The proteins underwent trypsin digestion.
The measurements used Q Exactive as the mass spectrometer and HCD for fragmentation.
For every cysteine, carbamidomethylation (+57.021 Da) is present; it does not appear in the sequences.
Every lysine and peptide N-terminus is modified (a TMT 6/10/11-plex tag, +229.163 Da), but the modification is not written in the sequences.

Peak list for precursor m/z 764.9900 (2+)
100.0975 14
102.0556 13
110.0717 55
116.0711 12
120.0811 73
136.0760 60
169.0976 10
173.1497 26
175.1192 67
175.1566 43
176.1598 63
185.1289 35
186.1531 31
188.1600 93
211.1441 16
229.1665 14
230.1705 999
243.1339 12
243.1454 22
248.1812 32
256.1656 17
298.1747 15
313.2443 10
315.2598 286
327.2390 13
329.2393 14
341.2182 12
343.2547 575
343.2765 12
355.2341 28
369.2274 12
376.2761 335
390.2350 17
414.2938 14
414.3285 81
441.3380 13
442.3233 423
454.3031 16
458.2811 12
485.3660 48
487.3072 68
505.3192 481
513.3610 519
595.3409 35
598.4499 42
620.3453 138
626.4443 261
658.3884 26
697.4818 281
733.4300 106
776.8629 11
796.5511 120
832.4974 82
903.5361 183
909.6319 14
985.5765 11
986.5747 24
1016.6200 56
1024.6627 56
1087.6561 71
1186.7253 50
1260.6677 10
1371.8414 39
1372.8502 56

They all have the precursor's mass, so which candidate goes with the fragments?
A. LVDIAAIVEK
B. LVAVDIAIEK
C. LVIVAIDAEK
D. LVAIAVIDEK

Chosen: D (LVAIAVIDEK).

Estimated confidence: confident, 99%
Labelled peaks: y1 at 376.28 | y2 at 505.32 | y3 at 620.35 | y4 at 733.43 | y5 at 832.50 | y6 at 903.54 | y7 at 1016.62 | y8 at 1087.66 | y9 at 1186.73 | b1 at 343.25 | b2 at 442.32 | b3 at 513.36 | b4 at 626.44 | b5 at 697.48 | b6 at 796.55 | b7 at 909.63 | b8 at 1024.66 | y2-H2O at 487.31 | a1 at 315.26 | a2 at 414.33 | a3 at 485.37 | a4 at 598.45 | int. AI at 185.13 | int. AIA at 256.17 | int. VAIA at 355.23 | immonium E at 102.06 | tag ion at 230.17